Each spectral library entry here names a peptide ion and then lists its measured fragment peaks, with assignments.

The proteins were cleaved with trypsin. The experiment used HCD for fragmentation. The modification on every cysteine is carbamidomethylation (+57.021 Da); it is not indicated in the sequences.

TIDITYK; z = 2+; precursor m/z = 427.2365
```text
Mz 142.122, h 5
Mz 143.118, h 4
Mz 147.113, h 15, label y1
Mz 159.112, h 4
Mz 169.133, h 3
Mz 175.119, h 2
Mz 187.071, h 1
Mz 187.108, h 2
Mz 187.144, h 100, label a2
Mz 197.128, h 2, label b2-H2O
Mz 201.123, h 11, label internal ID-CO
Mz 203.128, h 6
Mz 215.139, h 8, label b2
Mz 229.118, h 9, label internal ID
Mz 231.112, h 7
Mz 237.123, h 6, label internal TY-CO
Mz 249.124, h 2
Mz 259.109, h 1
Mz 260.197, h 4
Mz 265.118, h 2, label internal TY
Mz 292.165, h 3, label y2-H2O
Mz 310.176, h 20, label y2
Mz 312.154, h 11, label b3-H2O
Mz 330.165, h 15, label b3
Mz 393.212, h 1, label y3-H2O
Mz 411.223, h 19, label y3
Mz 446.296, h 3
Mz 457.191, h 1
Mz 475.216, h 3
Mz 524.307, h 8, label y4
Mz 557.339, h 2
Mz 558.333, h 4
Mz 559.343, h 1
Mz 575.360, h 1
Mz 604.292, h 1
Mz 621.329, h 2, label y5-H2O
Mz 622.310, h 2, label y5-NH3
Mz 639.334, h 48, label y5
Mz 705.327, h 5
Mz 752.421, h 6, label y6
```
Est. probability: 99%

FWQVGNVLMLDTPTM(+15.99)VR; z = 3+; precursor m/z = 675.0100
```text
Mz 175.087, h 24
Mz 175.119, h 23, label y1
Mz 183.112, h 18
Mz 183.149, h 20
Mz 199.180, h 100
Mz 201.123, h 36
Mz 217.137, h 27
Mz 227.175, h 60
Mz 229.117, h 32
Mz 234.145, h 16
Mz 243.135, h 18
Mz 245.132, h 16
Mz 249.160, h 15
Mz 271.140, h 16, label internal VGN
Mz 306.160, h 32, label a2
Mz 310.167, h 25, label y5++
Mz 334.155, h 36, label b2
Mz 356.220, h 28
Mz 390.209, h 54
Mz 406.198, h 21
Mz 434.262, h 27
Mz 446.205, h 13
Mz 462.215, h 39, label b3
Mz 481.239, h 26
Mz 503.227, h 14
Mz 505.239, h 19, label y4-NH3
Mz 547.343, h 24
Mz 555.324, h 60, label y5-CH4SO
Mz 561.283, h 15, label b4
Mz 576.273, h 50
Mz 577.287, h 8
Mz 602.296, h 20, label y5-NH3
Mz 612.349, h 19
Mz 619.322, h 82, label y5
Mz 646.417, h 29
Mz 656.374, h 58, label y6-CH4SO
Mz 707.312, h 66
Mz 715.321, h 13, label b6-NH3
Mz 717.453, h 58
Mz 720.370, h 50, label y6
Mz 732.348, h 22, label b6
Mz 753.396, h 14
Mz 771.396, h 64, label y7-CH4SO
Mz 813.403, h 14, label b7-H2O
Mz 814.393, h 27, label b7-NH3
Mz 817.395, h 19, label y7-H2O
Mz 820.399, h 50
Mz 830.397, h 33
Mz 830.542, h 33
Mz 831.409, h 73, label b7
Mz 835.394, h 73, label y7
Mz 884.491, h 35
Mz 927.480, h 18, label b8-NH3
Mz 930.477, h 8, label y8-H2O
Mz 944.499, h 17, label b8
Mz 948.473, h 35, label y8
Mz 983.460, h 91
Mz 993.599, h 40
Mz 1015.526, h 26, label y9-CH4SO
Mz 1016.524, h 26, label y9-CH4SO isotope
Mz 1079.520, h 26, label y9
Mz 1122.636, h 63
Mz 1193.603, h 25
Mz 1235.726, h 16
```
Est. probability: 99%

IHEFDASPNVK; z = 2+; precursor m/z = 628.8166
```text
Mz 147.112, h 11, label y1
Mz 150.157, h 4
Mz 166.061, h 59
Mz 175.118, h 4
Mz 187.108, h 4
Mz 191.382, h 4
Mz 212.102, h 10, label internal PN
Mz 212.636, h 5
Mz 223.155, h 12, label a2
Mz 234.123, h 38
Mz 239.113, h 6, label internal HE-CO
Mz 251.150, h 100, label b2
Mz 267.108, h 28, label internal HE
Mz 284.185, h 36
Mz 307.772, h 5
Mz 311.172, h 7, label internal PNV
Mz 380.192, h 43, label b3
Mz 411.215, h 6
Mz 440.249, h 8, label y4-NH3
Mz 457.275, h 73, label y4
Mz 501.230, h 19
Mz 544.309, h 10, label y5
Mz 572.273, h 63, label y10++
Mz 615.346, h 29, label y6
Mz 654.279, h 6
Mz 687.273, h 8
Mz 730.381, h 8
Mz 782.347, h 7, label b7-H2O
Mz 860.410, h 7, label y8-NH3
Mz 877.441, h 41, label y8
Mz 1006.480, h 77, label y9
Mz 1011.445, h 7, label b9
Mz 1012.469, h 7
```
Est. probability: 99%

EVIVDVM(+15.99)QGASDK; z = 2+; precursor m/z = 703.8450
```text
Mz 147.112, h 7, label y1
Mz 150.268, h 5
Mz 159.551, h 4
Mz 162.409, h 4
Mz 183.113, h 13
Mz 185.164, h 27, label internal VI-CO
Mz 187.108, h 5
Mz 195.632, h 4
Mz 201.123, h 78, label a2
Mz 211.107, h 19, label b2-H2O
Mz 213.158, h 8, label internal VI
Mz 229.118, h 100, label b2
Mz 236.429, h 5
Mz 247.074, h 5
Mz 260.588, h 5
Mz 263.106, h 8
Mz 291.165, h 4
Mz 310.846, h 5
Mz 324.192, h 34, label b3-H2O
Mz 328.187, h 12, label internal IVD
Mz 342.203, h 25, label b3
Mz 349.170, h 10, label y3
Mz 477.231, h 25, label y5
Mz 562.534, h 7
Mz 588.277, h 7
Mz 605.290, h 12, label y6
Mz 640.289, h 37
Mz 682.797, h 7
Mz 688.331, h 12
Mz 752.321, h 32, label y7
Mz 787.387, h 7
Mz 851.394, h 12, label y8
Mz 902.419, h 59, label y9-CH4SO
Mz 966.418, h 79, label y9
Mz 1001.490, h 38, label y10-CH4SO
Mz 1065.487, h 52, label y10
Mz 1114.578, h 12, label y11-CH4SO
Mz 1129.799, h 7
Mz 1178.566, h 21, label y11
Mz 1236.741, h 7
```
Est. probability: 99%

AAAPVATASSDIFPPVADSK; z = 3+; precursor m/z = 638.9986
```text
Mz 143.082, h 9, label b2
Mz 169.097, h 5, label internal AP
Mz 169.134, h 9, label internal PV-CO
Mz 195.113, h 2, label internal PP
Mz 197.129, h 8, label internal PV
Mz 214.119, h 6, label b3
Mz 217.134, h 2, label internal FP-CO
Mz 234.144, h 18, label y2
Mz 240.133, h 2, label internal AAP
Mz 245.129, h 6, label internal FP
Mz 251.102, h 2
Mz 268.166, h 12, label internal APV
Mz 272.088, h 2
Mz 294.181, h 2, label internal PPV
Mz 308.669, h 2, label y6++
Mz 311.172, h 2, label b4
Mz 339.203, h 5, label internal AAPV
Mz 349.173, h 2, label y3
Mz 351.202, h 2
Mz 357.194, h 25, label y7++
Mz 365.219, h 6, label internal PPVA
Mz 369.213, h 4, label internal PVAT
Mz 383.192, h 7, label internal PVAD
Mz 410.241, h 6, label b5
Mz 420.206, h 9, label y4
Mz 422.238, h 5
Mz 440.251, h 5, label internal PVATA
Mz 444.175, h 2
Mz 462.180, h 2
Mz 480.246, h 26, label internal PPVAD
Mz 481.267, h 5, label b6
Mz 493.277, h 2
Mz 511.290, h 3
Mz 515.206, h 4
Mz 533.221, h 4
Mz 564.315, h 5, label b7-H2O
Mz 582.322, h 5, label b7
Mz 585.289, h 7
Mz 616.329, h 36, label y6
Mz 653.360, h 4, label b8
Mz 693.309, h 4
Mz 695.371, h 7, label y7-H2O
Mz 711.333, h 5
Mz 713.382, h 100, label y7
Mz 729.337, h 19
Mz 740.396, h 2, label b9
Mz 743.403, h 2
Mz 776.414, h 2
Mz 777.412, h 6
Mz 800.381, h 6
Mz 801.372, h 2
Mz 824.419, h 2
Mz 842.432, h 6, label y8-H2O
Mz 860.450, h 23, label y8
Mz 875.477, h 2
Mz 924.441, h 2, label b11-H2O
Mz 942.457, h 8, label b11
Mz 973.542, h 2, label y9
Mz 974.528, h 2
Mz 984.504, h 2
Mz 1500.042, h 2
Mz 1595.438, h 2
Mz 1746.334, h 2
Mz 1959.137, h 2
```
Est. probability: 99%